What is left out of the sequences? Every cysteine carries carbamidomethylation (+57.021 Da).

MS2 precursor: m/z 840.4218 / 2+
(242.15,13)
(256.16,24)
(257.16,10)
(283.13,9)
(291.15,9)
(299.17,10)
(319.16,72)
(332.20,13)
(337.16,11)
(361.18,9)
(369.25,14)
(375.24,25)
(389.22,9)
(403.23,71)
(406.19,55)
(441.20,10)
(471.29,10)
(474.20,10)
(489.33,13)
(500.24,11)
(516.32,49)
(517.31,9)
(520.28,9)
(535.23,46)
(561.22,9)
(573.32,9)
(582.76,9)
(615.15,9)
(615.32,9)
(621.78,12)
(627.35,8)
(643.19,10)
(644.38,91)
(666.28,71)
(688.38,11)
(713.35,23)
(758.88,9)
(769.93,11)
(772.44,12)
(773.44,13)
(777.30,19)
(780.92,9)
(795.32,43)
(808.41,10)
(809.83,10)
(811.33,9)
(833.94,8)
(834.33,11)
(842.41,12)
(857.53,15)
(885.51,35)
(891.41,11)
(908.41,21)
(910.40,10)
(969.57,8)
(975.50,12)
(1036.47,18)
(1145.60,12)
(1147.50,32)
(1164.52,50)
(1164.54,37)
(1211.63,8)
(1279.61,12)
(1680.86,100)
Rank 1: LAAFLQQLEMESN(+0.98)GK (low)
Precursor neutral mass: 1678.829 Da
Ion assignments:
* 319.16 = y3
* 406.19 = y4
* 535.23 = y5
* 666.28 = y6
* 795.32 = y7
* 908.41 = y8
* 1036.47 = y9
* 1164.52 = y10
* 582.76 = y10++
* 256.16 = b3
* 403.23 = b4
* 516.32 = b5
* 644.38 = b6
* 772.44 = b7
* 885.51 = b8
* 1145.60 = b10
* 777.30 = y7-H2O
* 1147.50 = y10-NH3
* 627.35 = b6-NH3
* 375.24 = a4
* 857.53 = a8
* 242.15 = int(LQ)
* 332.20 = int(AFL)
* 389.22 = int(FLQ)

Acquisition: Source organism: Caulobacter vibrioides NA1000. The digesting enzyme was trypsin. Instrument | timsTOF Pro.